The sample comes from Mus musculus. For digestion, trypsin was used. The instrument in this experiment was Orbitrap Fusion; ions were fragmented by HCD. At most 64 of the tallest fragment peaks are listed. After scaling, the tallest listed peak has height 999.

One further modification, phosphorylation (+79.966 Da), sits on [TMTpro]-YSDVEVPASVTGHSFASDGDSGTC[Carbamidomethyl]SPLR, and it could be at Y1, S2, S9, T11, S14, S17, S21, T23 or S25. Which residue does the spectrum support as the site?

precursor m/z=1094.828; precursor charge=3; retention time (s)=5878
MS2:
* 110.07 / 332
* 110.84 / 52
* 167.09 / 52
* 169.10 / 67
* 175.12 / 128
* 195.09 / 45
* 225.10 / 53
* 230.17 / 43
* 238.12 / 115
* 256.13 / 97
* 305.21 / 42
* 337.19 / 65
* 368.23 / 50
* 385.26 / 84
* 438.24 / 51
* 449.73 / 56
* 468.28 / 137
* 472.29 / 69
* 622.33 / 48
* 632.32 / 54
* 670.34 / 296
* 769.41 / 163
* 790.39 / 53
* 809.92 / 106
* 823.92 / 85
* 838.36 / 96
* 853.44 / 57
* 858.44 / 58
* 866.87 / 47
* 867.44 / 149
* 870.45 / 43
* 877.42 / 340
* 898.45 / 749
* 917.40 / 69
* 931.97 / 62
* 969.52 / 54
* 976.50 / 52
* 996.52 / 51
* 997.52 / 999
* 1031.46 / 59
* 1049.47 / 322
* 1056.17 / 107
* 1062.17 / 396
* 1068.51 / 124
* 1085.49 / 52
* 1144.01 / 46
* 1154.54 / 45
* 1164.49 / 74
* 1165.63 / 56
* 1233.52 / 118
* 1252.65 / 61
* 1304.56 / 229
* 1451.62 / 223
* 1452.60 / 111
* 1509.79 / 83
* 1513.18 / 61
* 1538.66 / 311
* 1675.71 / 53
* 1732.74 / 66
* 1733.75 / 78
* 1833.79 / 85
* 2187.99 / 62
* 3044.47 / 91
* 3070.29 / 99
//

The site is S17, that is, [TMTpro]-YSDVEVPASVTGHSFAS[Phospho]DGDSGTC[Carbamidomethyl]SPLR. Checked against b14^2 at 867.44 and b16^2 at 976.50: S17 fits, no fit for S14. Ion(s) y8 at 877.42, y10 at 1049.47 and y11 at 1164.49: match for S17, no match for S21. The fragment evidence, b13^2 at 823.92, b14^2 at 867.44 and b12 at 1509.79, agrees with S17 but not with T11.

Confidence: 99%
Peak assignments: 110.07 = imm(H) | 167.09 = internal GH-CO | 169.10 = internal PA | 175.12 = y1 | 195.09 = internal GH | 225.10 = internal HS | 238.12 = internal PAS-H2O | 256.13 = internal PAS | 305.21 = whole tag | 368.23 = y3-NH3 | 385.26 = y3 | 468.28 = b1 | 472.29 = y4 | 632.32 = y5 | 670.34 = b3 | 769.41 = b4 | 790.39 = y7 | 823.92 = b13^2 | 838.36 = y16-H3PO4^2 | 858.44 = b14-H2O^2 | 866.87 = y17-H3PO4^2 | 867.44 = b14^2 | 870.45 = a5 | 877.42 = y8 | 898.45 = b5 | 917.40 = y18-H3PO4^2 | 931.97 = b15-H2O^2 | 969.52 = a6 | 976.50 = b16^2 | 997.52 = b6 | 1031.46 = y10-H2O | 1049.47 = y10 | 1062.17 = precursor-H3PO4^3 | 1068.51 = b18-H3PO4^2 | 1154.54 = b20-H3PO4^2 | 1164.49 = y11 | 1233.52 = y12-H3PO4 | 1252.65 = b9 | 1304.56 = y13-H3PO4 | 1451.62 = y14-H3PO4 | 1509.79 = b12 | 1538.66 = y15-H3PO4 | 1675.71 = y16-H3PO4 | 1732.74 = y17-H3PO4 | 1733.75 = y17-H3PO4+i | 1833.79 = y18-H3PO4 | 2187.99 = y22-H3PO4